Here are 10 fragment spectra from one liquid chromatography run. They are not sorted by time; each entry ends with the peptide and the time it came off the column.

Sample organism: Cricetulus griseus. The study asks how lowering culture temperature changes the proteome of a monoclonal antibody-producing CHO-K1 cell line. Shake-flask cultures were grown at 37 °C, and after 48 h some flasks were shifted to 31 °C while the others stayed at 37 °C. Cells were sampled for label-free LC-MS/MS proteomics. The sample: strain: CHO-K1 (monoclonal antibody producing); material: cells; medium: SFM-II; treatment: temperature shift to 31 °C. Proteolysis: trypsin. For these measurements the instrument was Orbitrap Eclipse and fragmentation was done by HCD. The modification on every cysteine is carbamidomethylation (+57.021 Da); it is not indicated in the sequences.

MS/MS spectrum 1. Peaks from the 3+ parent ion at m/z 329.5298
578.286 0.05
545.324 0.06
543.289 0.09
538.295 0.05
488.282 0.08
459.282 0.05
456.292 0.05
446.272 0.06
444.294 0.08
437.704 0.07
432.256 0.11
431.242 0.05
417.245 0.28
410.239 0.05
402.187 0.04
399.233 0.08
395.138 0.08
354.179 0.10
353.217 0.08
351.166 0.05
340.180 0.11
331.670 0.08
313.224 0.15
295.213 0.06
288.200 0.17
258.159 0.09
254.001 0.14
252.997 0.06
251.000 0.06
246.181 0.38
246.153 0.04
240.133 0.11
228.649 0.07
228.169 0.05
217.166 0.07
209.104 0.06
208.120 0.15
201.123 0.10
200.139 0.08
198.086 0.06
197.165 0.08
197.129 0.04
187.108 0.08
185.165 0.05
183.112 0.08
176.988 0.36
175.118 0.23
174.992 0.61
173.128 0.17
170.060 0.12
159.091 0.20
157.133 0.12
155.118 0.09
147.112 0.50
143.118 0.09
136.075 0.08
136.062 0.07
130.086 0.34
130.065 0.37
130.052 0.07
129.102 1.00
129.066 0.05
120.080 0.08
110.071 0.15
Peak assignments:
y1 +K: 147.112
y2 +V: 246.181
y3 +W: 432.256
b2 +KA: 200.139
b3 +I: 313.224
y1-H2O: 129.102
y1-NH3: 130.086
y2-H2O: 228.169
y3-NH3++: 208.120
y4-NH3: 543.289
b2-NH3: 183.112
b3-H2O: 295.213
b4-NH3: 410.239
b5-NH3: 538.295
imm(W): 159.091
Top candidate: KAINQWVK [fairly confident, 95%]
Elution time: 33.2 minutes

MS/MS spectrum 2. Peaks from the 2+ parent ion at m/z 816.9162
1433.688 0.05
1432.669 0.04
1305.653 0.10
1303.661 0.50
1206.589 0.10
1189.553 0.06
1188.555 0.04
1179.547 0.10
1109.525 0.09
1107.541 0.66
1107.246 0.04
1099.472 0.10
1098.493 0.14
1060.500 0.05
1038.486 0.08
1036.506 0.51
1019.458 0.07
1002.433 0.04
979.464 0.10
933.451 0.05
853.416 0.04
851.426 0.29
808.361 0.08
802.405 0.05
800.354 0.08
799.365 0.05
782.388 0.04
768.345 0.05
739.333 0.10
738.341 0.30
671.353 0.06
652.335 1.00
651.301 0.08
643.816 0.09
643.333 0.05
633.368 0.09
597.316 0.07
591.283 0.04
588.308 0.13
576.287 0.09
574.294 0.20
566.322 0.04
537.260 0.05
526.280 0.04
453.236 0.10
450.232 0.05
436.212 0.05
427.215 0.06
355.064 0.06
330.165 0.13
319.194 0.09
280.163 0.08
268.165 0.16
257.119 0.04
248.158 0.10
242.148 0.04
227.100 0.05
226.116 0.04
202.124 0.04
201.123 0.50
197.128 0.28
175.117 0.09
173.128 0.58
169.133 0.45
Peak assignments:
y2 +TK: 248.158
y3 +A: 319.194
y4 +M: 450.232
y5 +S: 537.260
y6 +N: 651.301
y7 +S: 738.341
y8 +L: 851.426
y9 +Q: 979.464
y10 +G: 1036.506
y11 +A: 1107.541
y12 +V: 1206.589
y13 +P: 1303.661
y13++: 652.335
b2 +SL: 201.123
b3 +E: 330.165
b4 +P: 427.215
b5 +V: 526.280
b6 +A: 597.316
b8 +GQ: 782.388
y10-NH3: 1019.458
y13-H2O++: 643.333
y13-NH3++: 643.816
a2: 173.128
internal PV-CO: 169.133
internal PV: 197.128
internal EP: 227.100
internal QL: 242.148
internal PVA: 268.165
internal PVAGQL: 566.322
b2 isotope: 202.124
Top candidate: SLEPVAGQLSNSMATK [confident, 99%]
Elution time: 69.8 minutes

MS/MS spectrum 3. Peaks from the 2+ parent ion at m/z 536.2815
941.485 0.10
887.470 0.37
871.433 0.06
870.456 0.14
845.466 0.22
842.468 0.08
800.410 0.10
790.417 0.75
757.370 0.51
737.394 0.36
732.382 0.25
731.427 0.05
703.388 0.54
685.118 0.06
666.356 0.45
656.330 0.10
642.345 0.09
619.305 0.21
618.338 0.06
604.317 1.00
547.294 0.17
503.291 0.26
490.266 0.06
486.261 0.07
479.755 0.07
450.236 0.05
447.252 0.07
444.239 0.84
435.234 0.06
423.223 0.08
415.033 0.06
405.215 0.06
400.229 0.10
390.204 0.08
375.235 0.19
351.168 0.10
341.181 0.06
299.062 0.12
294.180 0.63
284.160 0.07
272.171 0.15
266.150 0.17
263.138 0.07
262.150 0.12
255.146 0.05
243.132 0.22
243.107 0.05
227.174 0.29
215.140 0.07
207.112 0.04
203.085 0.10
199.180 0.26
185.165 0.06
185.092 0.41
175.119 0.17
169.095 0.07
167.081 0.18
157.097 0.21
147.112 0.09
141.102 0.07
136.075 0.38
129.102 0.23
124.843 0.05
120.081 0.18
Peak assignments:
y1 +R: 175.119
y2 +P: 272.171
y3 +Q: 400.229
y4 +F: 547.294
y5 +G: 604.317
y6 +V: 703.388
y7 +S: 790.417
y8 +P: 887.470
y8++: 444.239
y9++ +A: 479.755
b2 +[Acetyl]-AA: 185.092
y2-NH3: 255.146
y8-H2O++: 435.234
y9-NH3: 941.485
b2-H2O: 167.081
b4-H2O: 351.168
b5-H2O: 450.236
a2: 157.097
internal AP-CO: 141.102
internal AP: 169.095
internal PSV-H2O: 266.150
internal PSV: 284.160
internal PSVG: 341.181
imm(F): 120.081
Top candidate: [Acetyl]-AAPSVGFQPR [confident, 99%]
Apparently also in the isolation window: KLEAAEDIAYQLSR/3 at m/z 536.28, with y2 262.150, y3 375.235, y4 503.291, b6 642.345, y5 666.356, y6 737.394, b7 757.370, b8 870.456
Elution time: 76.1 minutes

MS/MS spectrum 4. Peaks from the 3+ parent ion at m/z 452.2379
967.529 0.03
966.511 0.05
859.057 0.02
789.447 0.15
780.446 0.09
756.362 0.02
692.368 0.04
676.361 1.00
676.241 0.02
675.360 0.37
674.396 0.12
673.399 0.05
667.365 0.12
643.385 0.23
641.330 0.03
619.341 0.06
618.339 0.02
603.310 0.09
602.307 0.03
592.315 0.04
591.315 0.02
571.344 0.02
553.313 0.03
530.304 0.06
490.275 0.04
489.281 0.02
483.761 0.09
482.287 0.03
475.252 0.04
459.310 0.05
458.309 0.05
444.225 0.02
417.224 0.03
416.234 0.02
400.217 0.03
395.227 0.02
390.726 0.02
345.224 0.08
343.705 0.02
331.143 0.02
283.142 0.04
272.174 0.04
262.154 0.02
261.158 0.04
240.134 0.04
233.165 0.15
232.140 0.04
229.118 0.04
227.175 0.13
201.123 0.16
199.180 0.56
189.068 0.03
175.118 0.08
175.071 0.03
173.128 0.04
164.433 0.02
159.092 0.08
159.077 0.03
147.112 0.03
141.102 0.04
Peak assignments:
y1 +R: 175.118
y3 +GL: 345.224
y4 +H: 482.287
y5 +A: 553.313
y6 +N: 667.365
y7 +I: 780.446
y7++: 390.726
y8 +W: 966.511
y8++: 483.761
b2 +MG: 189.068
y8-NH3++: 475.252
imm(W): 159.092
Top candidate: MGTVWINAHGLR [confident, 99%]
Elution time: 65.8 minutes

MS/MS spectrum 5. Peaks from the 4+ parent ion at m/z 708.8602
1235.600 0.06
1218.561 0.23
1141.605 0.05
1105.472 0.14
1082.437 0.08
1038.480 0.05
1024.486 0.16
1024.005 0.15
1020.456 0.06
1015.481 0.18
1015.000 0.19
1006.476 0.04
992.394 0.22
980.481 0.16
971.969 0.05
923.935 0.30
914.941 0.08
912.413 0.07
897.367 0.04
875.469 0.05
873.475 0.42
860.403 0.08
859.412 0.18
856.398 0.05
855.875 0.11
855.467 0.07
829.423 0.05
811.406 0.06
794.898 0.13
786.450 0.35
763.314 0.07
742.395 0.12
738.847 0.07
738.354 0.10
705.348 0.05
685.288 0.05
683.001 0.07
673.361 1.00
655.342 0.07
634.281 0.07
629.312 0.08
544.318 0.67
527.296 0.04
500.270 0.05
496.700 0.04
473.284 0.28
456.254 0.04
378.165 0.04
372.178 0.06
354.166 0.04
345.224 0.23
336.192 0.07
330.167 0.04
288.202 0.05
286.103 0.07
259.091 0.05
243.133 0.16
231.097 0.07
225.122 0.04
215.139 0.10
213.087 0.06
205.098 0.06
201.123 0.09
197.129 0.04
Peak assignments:
y2 +IR: 288.202
y3 +G: 345.224
y4 +Q: 473.284
y5 +A: 544.318
y6 +E: 673.361
y7 +L: 786.450
y8 +S: 873.475
b5: 634.281
b6 +E: 763.314
b8 +ND: 992.394
b8++: 496.700
b9 +I: 1105.472
b10 +L: 1218.561
b12++ +KE: 738.354
b13++ +L: 794.898
b14++ +E: 859.412
b15++ +E: 923.935
b16++ +L: 980.481
b17++ +S: 1024.005
b17+++: 683.001
y4-NH3: 456.254
y5-NH3: 527.296
y6-H2O: 655.342
y8-H2O: 855.467
b15-H2O++: 914.941
b16-NH3++: 971.969
b17-H2O++: 1015.000
b17-NH3++: 1015.481
b21-H2O++: 1235.600
internal LS: 201.123
internal EL-CO: 215.139
internal EL-H2O: 225.122
internal EE-CO: 231.097
internal EL: 243.133
internal EE: 259.091
internal ELS: 330.167
internal ELE-H2O: 354.166
internal ELE: 372.178
internal KELE: 500.270
Top candidate: KQDFDENDILKELEELSLEAQGIR [confident, 99%]
Elution time: 132.9 minutes

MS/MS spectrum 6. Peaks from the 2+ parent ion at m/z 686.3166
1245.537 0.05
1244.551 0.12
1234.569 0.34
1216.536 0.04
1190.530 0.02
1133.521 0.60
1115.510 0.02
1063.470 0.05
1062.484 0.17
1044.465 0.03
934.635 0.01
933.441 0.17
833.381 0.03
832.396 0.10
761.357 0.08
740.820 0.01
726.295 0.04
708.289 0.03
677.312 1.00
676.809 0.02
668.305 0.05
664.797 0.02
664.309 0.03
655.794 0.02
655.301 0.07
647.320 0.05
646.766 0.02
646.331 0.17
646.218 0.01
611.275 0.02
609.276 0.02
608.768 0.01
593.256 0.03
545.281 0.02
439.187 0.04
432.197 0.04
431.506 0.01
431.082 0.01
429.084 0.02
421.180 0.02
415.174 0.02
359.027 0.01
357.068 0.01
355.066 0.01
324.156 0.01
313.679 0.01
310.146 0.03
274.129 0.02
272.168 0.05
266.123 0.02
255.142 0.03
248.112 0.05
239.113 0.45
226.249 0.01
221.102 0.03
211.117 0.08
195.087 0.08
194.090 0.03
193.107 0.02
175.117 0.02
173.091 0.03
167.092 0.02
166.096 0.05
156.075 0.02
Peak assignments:
y1 +R: 175.117
y2 +P: 272.168
y3 +C: 432.197
y4 +L: 545.281
y5 +T: 646.331
y6 +D: 761.357
y7 +A: 832.396
y8 +T: 933.441
y9 +E: 1062.484
y10 +A: 1133.521
y11 +T: 1234.569
b2 +HT: 239.113
b3 +A: 310.146
b4 +E: 439.187
b6 +TA: 611.275
b7 +D: 726.295
y2-NH3: 255.142
y3-NH3: 415.174
y9-H2O: 1044.465
y10-H2O: 1115.510
y11-H2O: 1216.536
y11-NH3++: 609.276
b2-H2O: 221.102
b4-H2O: 421.180
b6-H2O: 593.256
b7-H2O: 708.289
a2: 211.117
precursor-H2O++: 677.312
internal TA: 173.091
Top candidate: HTAETADTLCPR [confident, 99%]
Elution time: 29.2 minutes

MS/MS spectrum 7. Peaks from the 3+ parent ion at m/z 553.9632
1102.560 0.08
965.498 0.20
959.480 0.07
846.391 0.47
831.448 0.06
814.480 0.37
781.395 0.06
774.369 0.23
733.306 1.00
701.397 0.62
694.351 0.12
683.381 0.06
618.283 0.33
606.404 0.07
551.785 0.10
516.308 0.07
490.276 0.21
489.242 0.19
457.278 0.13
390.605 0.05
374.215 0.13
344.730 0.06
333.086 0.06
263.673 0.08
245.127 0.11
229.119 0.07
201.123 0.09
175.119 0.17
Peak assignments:
y1 +R: 175.119
y3 +QA: 374.215
y4 +D: 489.242
y4++: 245.127
y5 +E: 618.283
y6 +D: 733.306
y7 +L: 846.391
y8 +I: 959.480
b4: 457.278
b6 +PF: 701.397
b7 +I: 814.480
b6-H2O: 683.381
internal LD-CO: 201.123
internal LD: 229.119
Top candidate: KLQSPFILDEDQAR [fairly confident, 90%]
Elution time: 71.3 minutes

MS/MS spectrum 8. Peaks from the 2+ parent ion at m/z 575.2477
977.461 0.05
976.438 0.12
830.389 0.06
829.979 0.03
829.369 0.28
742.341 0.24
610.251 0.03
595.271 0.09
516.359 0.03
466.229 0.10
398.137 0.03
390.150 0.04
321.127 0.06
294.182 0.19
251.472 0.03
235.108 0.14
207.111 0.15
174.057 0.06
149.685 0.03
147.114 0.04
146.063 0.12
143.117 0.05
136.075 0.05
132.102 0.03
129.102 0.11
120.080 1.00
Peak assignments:
y1 +K: 147.114
y2 +F: 294.182
y4 +GD: 466.229
y5 +E: 595.271
y6 +F: 742.341
y7 +S: 829.369
y8 +F: 976.438
b1 +[Acetyl]-M: 174.057
b2 +F: 321.127
y1-H2O: 129.102
b3-H2O: 390.150
a1: 146.063
internal FS-CO: 207.111
internal FS: 235.108
imm(F): 120.080
Top candidate: [Acetyl]-MFSFEGDFK [confident, 99%]
Elution time: 128.1 minutes

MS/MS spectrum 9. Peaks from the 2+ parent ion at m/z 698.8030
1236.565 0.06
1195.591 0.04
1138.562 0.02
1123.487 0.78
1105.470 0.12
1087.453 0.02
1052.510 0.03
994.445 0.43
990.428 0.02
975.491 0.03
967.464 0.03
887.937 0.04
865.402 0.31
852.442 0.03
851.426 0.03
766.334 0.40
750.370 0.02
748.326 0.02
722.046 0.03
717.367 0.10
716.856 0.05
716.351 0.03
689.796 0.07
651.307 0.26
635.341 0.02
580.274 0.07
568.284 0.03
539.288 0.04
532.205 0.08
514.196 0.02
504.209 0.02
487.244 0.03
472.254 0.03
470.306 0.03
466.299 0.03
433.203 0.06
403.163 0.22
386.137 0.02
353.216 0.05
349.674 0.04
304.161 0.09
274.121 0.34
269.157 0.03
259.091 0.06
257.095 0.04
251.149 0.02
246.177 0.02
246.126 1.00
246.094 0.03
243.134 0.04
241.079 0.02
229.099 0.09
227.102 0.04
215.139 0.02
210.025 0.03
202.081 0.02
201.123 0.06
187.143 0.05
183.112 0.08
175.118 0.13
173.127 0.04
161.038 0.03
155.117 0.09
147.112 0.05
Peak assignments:
y1 +R: 175.118
y2 +E: 304.161
y3 +E: 433.203
y4 +F: 580.274
y5 +A: 651.307
y6 +D: 766.334
y7 +V: 865.402
y8 +E: 994.445
y9 +E: 1123.487
y10 +L: 1236.565
b2 +CL: 274.121
b3 +E: 403.163
b4 +E: 532.205
y6-H2O: 748.326
y9-H2O: 1105.470
b4-H2O: 514.196
a2: 246.126
a4: 504.209
precursor-H2O++: 689.796
internal LE-CO: 215.139
internal EE-H2O: 241.079
internal LE: 243.134
internal EE: 259.091
Top candidate: CLEEVDAFEER [confident, 99%]
Elution time: 71.8 minutes

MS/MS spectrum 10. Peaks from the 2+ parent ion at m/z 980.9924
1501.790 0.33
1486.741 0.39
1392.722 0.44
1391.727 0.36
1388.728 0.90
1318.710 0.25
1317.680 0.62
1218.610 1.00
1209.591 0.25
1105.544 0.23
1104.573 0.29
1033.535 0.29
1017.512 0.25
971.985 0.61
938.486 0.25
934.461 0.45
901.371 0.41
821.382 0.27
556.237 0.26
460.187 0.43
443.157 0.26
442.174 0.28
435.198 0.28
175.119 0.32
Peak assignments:
y1 +R: 175.119
y3 +ME: 435.198
y7: 821.382
y8 +L: 934.461
y9 +V: 1033.535
y10 +A: 1104.573
y11 +N: 1218.610
y12 +V: 1317.680
y13 +A: 1388.728
y14 +I: 1501.790
b4: 460.187
b4-H2O: 442.174
b4-NH3: 443.157
b5-NH3: 556.237
precursor-H2O++: 971.985
Top candidate: QMAEIAVNAVLTVADMER [confident, 99%]
Elution time: 129.5 minutes